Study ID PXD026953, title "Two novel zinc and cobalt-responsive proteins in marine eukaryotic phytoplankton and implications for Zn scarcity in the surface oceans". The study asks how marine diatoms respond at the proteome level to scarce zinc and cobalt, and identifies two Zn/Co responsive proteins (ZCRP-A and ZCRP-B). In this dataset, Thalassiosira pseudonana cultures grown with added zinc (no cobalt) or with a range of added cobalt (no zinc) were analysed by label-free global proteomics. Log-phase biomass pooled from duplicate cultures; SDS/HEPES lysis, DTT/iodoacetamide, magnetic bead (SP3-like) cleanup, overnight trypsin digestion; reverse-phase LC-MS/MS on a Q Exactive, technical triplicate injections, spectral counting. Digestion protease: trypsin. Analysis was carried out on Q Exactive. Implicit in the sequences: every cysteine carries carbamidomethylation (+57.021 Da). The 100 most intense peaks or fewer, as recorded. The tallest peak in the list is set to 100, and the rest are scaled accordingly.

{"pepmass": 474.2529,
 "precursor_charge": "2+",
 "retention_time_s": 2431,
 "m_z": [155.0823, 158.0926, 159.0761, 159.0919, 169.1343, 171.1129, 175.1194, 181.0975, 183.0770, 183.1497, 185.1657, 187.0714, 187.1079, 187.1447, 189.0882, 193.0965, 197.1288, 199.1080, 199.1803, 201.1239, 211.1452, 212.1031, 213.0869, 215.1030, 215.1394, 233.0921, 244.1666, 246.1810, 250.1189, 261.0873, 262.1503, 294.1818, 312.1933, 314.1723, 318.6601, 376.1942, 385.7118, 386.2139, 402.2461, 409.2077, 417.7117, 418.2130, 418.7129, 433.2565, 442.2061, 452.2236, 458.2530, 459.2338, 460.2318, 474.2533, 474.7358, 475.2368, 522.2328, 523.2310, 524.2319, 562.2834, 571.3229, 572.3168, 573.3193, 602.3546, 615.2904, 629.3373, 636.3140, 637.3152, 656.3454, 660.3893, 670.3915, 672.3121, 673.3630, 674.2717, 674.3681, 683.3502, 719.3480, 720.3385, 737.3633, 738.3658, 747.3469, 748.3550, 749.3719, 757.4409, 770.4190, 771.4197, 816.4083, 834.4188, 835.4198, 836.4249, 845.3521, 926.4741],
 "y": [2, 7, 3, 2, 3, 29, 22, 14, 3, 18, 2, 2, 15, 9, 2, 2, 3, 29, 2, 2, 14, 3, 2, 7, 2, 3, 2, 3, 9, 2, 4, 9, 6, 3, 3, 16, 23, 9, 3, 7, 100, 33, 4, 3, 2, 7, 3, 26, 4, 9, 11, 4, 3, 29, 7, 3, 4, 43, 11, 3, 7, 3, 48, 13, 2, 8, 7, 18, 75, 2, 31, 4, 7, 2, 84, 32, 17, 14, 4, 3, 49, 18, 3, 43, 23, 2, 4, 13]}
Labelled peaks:
mz,ion
158.0926,y1-NH3
171.1129,int. PT-CO
175.1194,y1
181.0975,int. PT-H2O
183.1497,a2
187.1447,int. TL-CO
197.1288,int. TL-H2O
199.1080,int. PT
211.1452,b2
215.1394,int. TL
262.1503,y2
294.1818,b3-H2O
312.1933,b3
318.6601,y5++
376.1942,y3
385.7118,y7-CH4SO++
386.2139,y7-CH4SO++ isotope
417.7117,y7++
418.2130,y7++ isotope
418.7129,y7++ 2nd isotope
459.2338,y4-CH4SO
474.2533,precursor++
523.2310,y4
524.2319,y4 isotope
572.3168,b5
573.3193,b5 isotope
636.3140,y5
637.3152,y5 isotope
673.3630,y6-CH4SO
674.3681,y6-CH4SO isotope
719.3480,y6-H2O
720.3385,y6-NH3
737.3633,y6
738.3658,y6 isotope
770.4190,y7-CH4SO
771.4197,y7-CH4SO isotope
816.4083,y7-H2O
834.4188,y7
835.4198,y7 isotope
836.4249,y7 2nd isotope
Best candidate: IPTLM[+15.9949]NSR
Match probability: 99%
Theoretical neutral mass: 946.4906 Da; Precursor error: +0.7 ppm; Cleavages seen: 7 of 7; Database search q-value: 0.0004; Order not shown by the fragments: none